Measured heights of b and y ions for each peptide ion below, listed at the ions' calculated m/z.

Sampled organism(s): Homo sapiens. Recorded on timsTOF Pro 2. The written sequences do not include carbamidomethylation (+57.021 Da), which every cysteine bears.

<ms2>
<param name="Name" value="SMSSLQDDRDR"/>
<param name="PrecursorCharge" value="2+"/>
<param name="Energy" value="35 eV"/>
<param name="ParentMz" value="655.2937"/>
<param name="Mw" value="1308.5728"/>
<moz>393.144 446.247 561.274 749.313 804.359 864.340 1004.476 1135.468</moz>
<height>500 708 1000 506 387 399 488 143</height>
<assignment>"b(4)" "y(3)" "y(4)" "b(7)" "y(6)" "b(8)" "y(8)" "b(10)"</assignment>
</ms2>

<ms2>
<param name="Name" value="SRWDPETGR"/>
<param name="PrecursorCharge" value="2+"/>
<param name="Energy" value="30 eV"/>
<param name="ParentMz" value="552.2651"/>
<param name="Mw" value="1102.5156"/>
<moz>333.188 545.247 559.283 674.310 771.342 860.390</moz>
<height>394 305 1000 419 380 498</height>
<assignment>"y(3)" "b(4)" "y(5)" "y(6)" "b(6)" "y(7)"</assignment>
</ms2>

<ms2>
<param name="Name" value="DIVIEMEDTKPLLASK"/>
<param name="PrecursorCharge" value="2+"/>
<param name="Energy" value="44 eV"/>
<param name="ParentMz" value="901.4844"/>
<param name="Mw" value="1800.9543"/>
<moz>229.118 305.182 328.187 418.266 441.271 570.313 628.403 701.354 756.498 857.545 945.423 972.572 1046.471 1101.615 1232.656 1361.698 1384.703 1474.782 1568.824</moz>
<height>690 470 1000 470 780 330 307 373 280 443 167 340 180 213 624 127 240 443 147</height>
<assignment>"b(2)" "y(3)" "b(3)" "y(4)" "b(4)" "b(5)" "y(6)" "b(6)" "y(7)" "y(8)" "b(8)" "y(9)" "b(9)" "y(10)" "y(11)" "y(12)" "b(12)" "y(13)" "b(14)"</assignment>
</ms2>

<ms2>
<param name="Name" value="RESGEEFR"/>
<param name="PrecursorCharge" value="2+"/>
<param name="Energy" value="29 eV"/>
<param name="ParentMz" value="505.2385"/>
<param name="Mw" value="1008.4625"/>
<moz>322.187 559.247 637.294 688.290 724.326 835.358 853.369</moz>
<height>472 1000 450 645 478 511 417</height>
<assignment>"y(2)" "b(5)" "y(5)" "b(6)" "y(6)" "b(7)" "y(7)"</assignment>
</ms2>